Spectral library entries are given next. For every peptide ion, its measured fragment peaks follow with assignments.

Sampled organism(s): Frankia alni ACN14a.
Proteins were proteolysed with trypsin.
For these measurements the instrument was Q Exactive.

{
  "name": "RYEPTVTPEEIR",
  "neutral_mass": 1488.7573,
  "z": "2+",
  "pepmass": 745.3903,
  "peak_list": [[157.108,105,"y1-H2O"],[159.092,102],[175.119,461,"y1"],[183.113,95],[186.124,107],[200.139,67],[201.124,83],[211.108,118],[214.119,90],[228.135,1000],[229.115,88],[282.182,93],[288.203,648,"y2"],[317.193,89],[327.202,191],[417.244,104,"y3"],[447.232,71],[449.215,305,"b3"],[606.267,234],[705.338,110],[723.375,264],[736.387,89,"p-H2O 2+"],[736.874,579,"p-NH3 2+"],[819.376,99],[835.358,134],[847.433,137,"b7"],[876.401,363],[977.446,160],[1016.460,75],[1021.440,72],[1034.470,787],[1041.559,368,"y9"],[1073.525,124,"b9"],[1145.497,101],[1163.512,547],[1174.569,74,"a10"],[1202.571,389,"b10"],[1262.580,196],[1315.659,63,"b11"],[1333.672,118,"y11"]]
}
How sure: 0.90

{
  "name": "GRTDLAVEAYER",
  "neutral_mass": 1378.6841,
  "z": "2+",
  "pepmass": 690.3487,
  "peak_list": [[110.072,135],[112.087,68,"imm. R-NH3"],[120.081,124],[129.103,323],[136.076,238,"imm. Y"],[158.093,129,"y1-NH3"],[175.119,1000,"y1"],[177.102,213],[185.092,195],[197.103,291,"b2-NH3"],[200.139,69],[201.125,67],[205.098,136],[214.130,143,"b2"],[284.125,239],[430.205,437,"b4"],[532.714,68],[538.263,287,"y4"],[541.228,195],[631.354,203],[668.335,152],[681.346,237,"p-H2O 2+"],[702.387,125],[713.400,105,"b7"],[766.377,163,"y6"],[789.422,167],[790.421,320],[837.415,225,"y7"],[842.440,248,"b8"],[861.466,153],[913.484,150,"b9"],[947.490,141],[948.485,337],[950.493,520,"y8"],[1076.541,198,"b10"],[1077.538,282],[1081.443,99],[1166.567,213,"y10"],[1177.589,64,"a11"],[1205.575,242,"b11"]]
}
How sure: 0.99

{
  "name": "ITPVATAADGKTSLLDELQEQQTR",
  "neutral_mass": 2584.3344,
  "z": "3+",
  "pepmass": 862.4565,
  "peak_list": [[187.144,103,"a2"],[197.129,201,"b2-H2O"],[215.139,98,"b2"],[242.150,76,"int(LQ)"],[258.109,101,"int(QE)"],[268.165,142,"int(PVA)"],[357.177,96],[371.193,134,"int(ELQ)"],[404.224,71,"y3"],[416.224,96],[470.261,54],[485.286,84],[499.251,86,"int(LQEQ)"],[532.284,100,"y4"],[556.322,85],[598.317,85,"b13-H2O 2+"],[612.336,62],[626.319,58],[661.327,169,"y5"],[669.406,70],[789.384,230,"y6"],[873.457,59,"y15 2+"],[902.468,130,"y7"],[966.493,69,"y17 2+"],[1013.520,1000],[1031.511,130,"y8"],[1052.533,98,"y19 2+"],[1053.564,265],[1079.546,65,"y20-NH3 2+"],[1088.051,189,"y20 2+"],[1112.589,310],[1146.541,219,"y9"],[1186.114,129,"y22 2+"],[1225.674,158],[1259.628,126,"y10"],[1296.707,67],[1335.739,78],[1459.747,72,"y12"],[1482.772,77],[1560.792,96,"y13"]]
}
How sure: 0.99